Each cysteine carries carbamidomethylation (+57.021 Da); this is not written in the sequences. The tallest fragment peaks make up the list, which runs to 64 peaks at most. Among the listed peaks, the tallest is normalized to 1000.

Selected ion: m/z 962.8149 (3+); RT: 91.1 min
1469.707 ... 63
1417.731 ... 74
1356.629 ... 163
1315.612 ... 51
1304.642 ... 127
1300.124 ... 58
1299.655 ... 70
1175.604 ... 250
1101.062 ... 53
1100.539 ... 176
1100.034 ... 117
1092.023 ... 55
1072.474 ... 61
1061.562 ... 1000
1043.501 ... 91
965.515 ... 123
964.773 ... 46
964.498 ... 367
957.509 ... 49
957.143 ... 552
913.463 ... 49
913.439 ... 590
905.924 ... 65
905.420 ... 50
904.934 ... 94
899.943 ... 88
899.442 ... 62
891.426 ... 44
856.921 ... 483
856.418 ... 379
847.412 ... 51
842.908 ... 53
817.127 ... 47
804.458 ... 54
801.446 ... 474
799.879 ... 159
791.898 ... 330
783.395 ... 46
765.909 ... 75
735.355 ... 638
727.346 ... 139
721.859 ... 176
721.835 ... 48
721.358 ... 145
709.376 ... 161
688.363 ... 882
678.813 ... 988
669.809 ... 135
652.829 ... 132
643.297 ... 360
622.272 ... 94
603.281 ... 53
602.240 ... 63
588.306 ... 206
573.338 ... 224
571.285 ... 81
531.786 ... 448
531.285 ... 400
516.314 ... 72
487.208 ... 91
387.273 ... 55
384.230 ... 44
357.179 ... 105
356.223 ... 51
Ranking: {"LGNSDDYAHLAQAILENPYLN[Deamidated]GEVIR": "99%"}
Molecular formula: C127H196N34O43
Monoisotopic mass: 2885.4196 Da
Share of listed intensity explained: 84%
Peak labels:
387.273,y3
516.314,y4
573.338,y5
688.363,y6
801.446,y7
964.498,y8
1061.562,y9
531.285,y9++
1175.604,y10
588.306,y10++
1304.642,y11
652.829,y11++
1417.731,y12
709.376,y12++
765.909,y13++
957.509,y17++
487.208,b5
602.240,b6
643.297,b12++
1356.629,b13
678.813,b13++
1469.707,b14
735.355,b14++
791.898,b15++
856.418,b16++
913.439,b17++
1043.501,b19++
1100.034,b20++
1300.124,b24++
669.809,b13-H2O++
783.395,b15-NH3++
847.412,b16-H2O++
904.934,b17-NH3++
957.143,precursor-NH3+++
357.179,int. LEN
531.786,y9++ 13C
856.921,b16++ 13C
1100.539,b20++ 13C

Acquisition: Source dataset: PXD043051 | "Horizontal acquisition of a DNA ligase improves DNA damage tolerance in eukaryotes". Sample species: Adineta vaga. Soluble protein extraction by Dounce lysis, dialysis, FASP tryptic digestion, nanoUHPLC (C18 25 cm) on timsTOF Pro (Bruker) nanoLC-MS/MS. Sample details: material: whole animal soluble protein extract. Digested with trypsin. Recorded on timsTOF Pro.